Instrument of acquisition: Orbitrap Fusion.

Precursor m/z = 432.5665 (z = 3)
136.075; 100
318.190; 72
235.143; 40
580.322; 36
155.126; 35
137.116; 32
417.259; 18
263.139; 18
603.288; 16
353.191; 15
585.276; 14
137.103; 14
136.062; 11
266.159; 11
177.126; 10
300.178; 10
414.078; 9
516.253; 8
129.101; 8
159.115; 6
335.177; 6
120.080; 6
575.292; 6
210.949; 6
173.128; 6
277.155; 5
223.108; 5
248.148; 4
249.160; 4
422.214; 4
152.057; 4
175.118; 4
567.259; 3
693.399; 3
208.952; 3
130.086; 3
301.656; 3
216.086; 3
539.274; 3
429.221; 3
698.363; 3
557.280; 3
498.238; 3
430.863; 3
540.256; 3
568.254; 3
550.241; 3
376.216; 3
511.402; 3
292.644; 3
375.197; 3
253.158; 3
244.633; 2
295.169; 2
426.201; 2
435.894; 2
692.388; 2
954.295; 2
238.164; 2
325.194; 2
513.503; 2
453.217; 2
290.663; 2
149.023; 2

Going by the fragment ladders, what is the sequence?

Precursor at m/z 432.5665 and 3+, hence neutral mass 1294.678 Da.

Take water plus a proton (19.018) as the start and read the y series from the C-terminus:
y1 155.126: +136.108 = K(+8.01)
y2 318.190: +163.064 = Y
y3 417.259: +99.069 = V
y4 580.322: +163.063 = Y
y5 693.399: +113.077 = L/I
Last y ion to MH+: 602.29 = a gap, left open

In the b series, reading runs from the N-terminus and begins at a proton (1.007):
b2 266.159: +265.152 = a gap consistent with H + K
b3 353.191: +87.032 = S
b4 516.253: +163.062 = Y
b5 603.288: +87.035 = S

What the steps support is [265.152]SYSLYVYK(+8.01); they leave the rest open. Mass does not tell L from I, so L stands for either.

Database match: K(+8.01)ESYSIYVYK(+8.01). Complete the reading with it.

Gap 265.152 -> K(+8.01)E (265.152)
The whole peptide comes to 1294.678 Da, against 1294.678 measured.

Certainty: very strong, 99%
Peaks accounted for: 136.075 = Y immonium; 137.116 = y1-H2O; 155.126 = y1; 235.143 = internal-YV-CO; 238.164 = a2; 248.148 = b2-H2O; 249.160 = internal-IY-CO; 263.139 = internal-YV; 266.159 = b2; 277.155 = internal-IY; 290.663 = y4++; 300.178 = y2-H2O; 318.190 = y2; 325.194 = a3; 335.177 = b3-H2O; 353.191 = b3; 417.259 = y3; 426.201 = internal-YVY; 498.238 = b4-H2O; 516.253 = b4; 575.292 = a5; 580.322 = y4; 585.276 = b5-H2O; 603.288 = b5; 693.399 = y5; 698.363 = b6-H2O